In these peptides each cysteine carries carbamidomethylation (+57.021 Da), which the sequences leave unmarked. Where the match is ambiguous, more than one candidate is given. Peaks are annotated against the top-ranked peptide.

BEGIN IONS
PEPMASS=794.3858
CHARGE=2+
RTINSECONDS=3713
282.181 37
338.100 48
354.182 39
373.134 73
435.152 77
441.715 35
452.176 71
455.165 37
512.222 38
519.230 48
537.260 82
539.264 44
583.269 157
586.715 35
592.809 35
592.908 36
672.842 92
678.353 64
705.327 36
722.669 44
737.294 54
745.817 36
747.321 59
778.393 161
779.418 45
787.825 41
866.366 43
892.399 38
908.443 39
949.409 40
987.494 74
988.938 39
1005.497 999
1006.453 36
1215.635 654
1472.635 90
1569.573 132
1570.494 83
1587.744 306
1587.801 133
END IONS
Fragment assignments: 373.134 (b3) | 452.176 (b4-H2O) | 583.269 (b5) | 672.842 (y12++) | 678.353 (y6) | 892.399 (b8-H2O) | 908.443 (y8) | 987.494 (y9-H2O) | 1005.497 (y9) | 1215.635 (y11)
Peptide candidates:
1. ENEPLPETGFGELR	probable, 90%
Modified residues: none; Theoretical neutral mass: 1586.7577 Da; Precursor error: -0.4 ppm; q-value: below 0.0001; Precursor neutral mass: 1586.757 Da; Order taken from the database: E1-N2, P4-L5, E7-T8, G9-R14

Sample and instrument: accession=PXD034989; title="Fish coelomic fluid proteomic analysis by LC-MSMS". The protein sample was treated with trypsin for digestion. Acquisition was done on timsTOF Pro.